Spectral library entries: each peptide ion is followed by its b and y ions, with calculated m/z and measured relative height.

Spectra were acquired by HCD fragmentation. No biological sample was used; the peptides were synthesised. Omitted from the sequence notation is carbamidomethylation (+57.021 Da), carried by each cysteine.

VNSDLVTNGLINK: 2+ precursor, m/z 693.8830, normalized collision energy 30
147.113:90 (y1)
214.119:470 (b2)
261.156:320 (y2)
301.151:90 (b3)
374.240:200 (y3)
416.178:150 (b4)
487.324:40 (y4)
529.262:170 (b5)
544.345:160 (y5)
628.330:30 (b6)
658.388:230 (y6)
759.436:1000 (y7)
843.421:50 (b8)
858.504:810 (y8)
971.588:300 (y9)
1013.526:10 (b10)
1086.615:250 (y10)
1173.647:650 (y11)
1287.690:90 (y12)

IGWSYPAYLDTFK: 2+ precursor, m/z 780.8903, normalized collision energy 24
147.113:20 (y1)
171.113:30 (b2)
294.181:10 (y2)
357.192:90 (b3)
395.229:30 (y3)
444.224:90 (b4)
477.750:30 (y8^2+)
510.256:40 (y4)
559.282:40 (y9^2+)
607.287:70 (b5)
623.340:40 (y5)
695.838:80 (y11^2+)
786.403:40 (y6)
857.440:40 (y7)
954.493:1000 (y8)
1117.556:220 (y9)
1204.589:300 (y10)
1390.668:20 (y11)
1447.689:60 (y12)

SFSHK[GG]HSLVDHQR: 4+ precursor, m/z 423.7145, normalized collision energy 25
175.119:50 (y1)
220.622:110 (y3^2+)
235.108:90 (b2)
278.135:30 (y4^2+)
303.178:110 (y2)
327.670:20 (y5^2+)
331.174:20 (y8^3+)
384.212:30 (y6^2+)
411.886:70 (y9^3+)
418.207:20 (b10^3+)
427.728:150 (y7^2+)
440.236:90 (y3)
457.573:160 (y10^3+)
463.893:30 (b11^3+)
486.583:1000 (y11^3+)
496.257:60 (y8^2+)
519.759:20 (b8^2+)
535.606:200 (y12^3+)
555.263:150 (y4)
569.294:30 (b9^2+)
617.326:80 (y9^2+)
626.807:90 (b10^2+)
654.332:100 (y5)
854.448:30 (y7)

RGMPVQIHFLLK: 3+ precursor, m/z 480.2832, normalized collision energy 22
147.113:460 (y1)
221.615:200 (b4^2+)
260.197:120 (y2)
271.149:190 (b5^2+)
329.208:230 (y5^2+)
335.179:330 (b6^2+)
345.170:360 (b3)
373.281:50 (y3)
385.750:200 (y6^2+)
449.779:170 (y7^2+)
460.250:320 (b8^2+)
520.349:270 (y4)
533.784:380 (b9^2+)
541.292:600 (b5)
590.326:1000 (b10^2+)
646.868:960 (b11^2+)
657.408:590 (y5)
669.350:420 (b6)
770.492:470 (y6)
782.434:160 (b7)
898.551:340 (y7)

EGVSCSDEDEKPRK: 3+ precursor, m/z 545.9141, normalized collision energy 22
187.071:70 (b2)
264.684:10 (y4^2+)
286.140:60 (b3)
329.206:40 (y5^2+)
386.719:20 (y6^2+)
400.267:10 (y3)
508.754:90 (y8^2+)
552.270:750 (y9^2+)
632.285:600 (y10^2+)
675.801:1000 (y11^2+)
725.336:80 (y12^2+)
753.846:40 (y13^2+)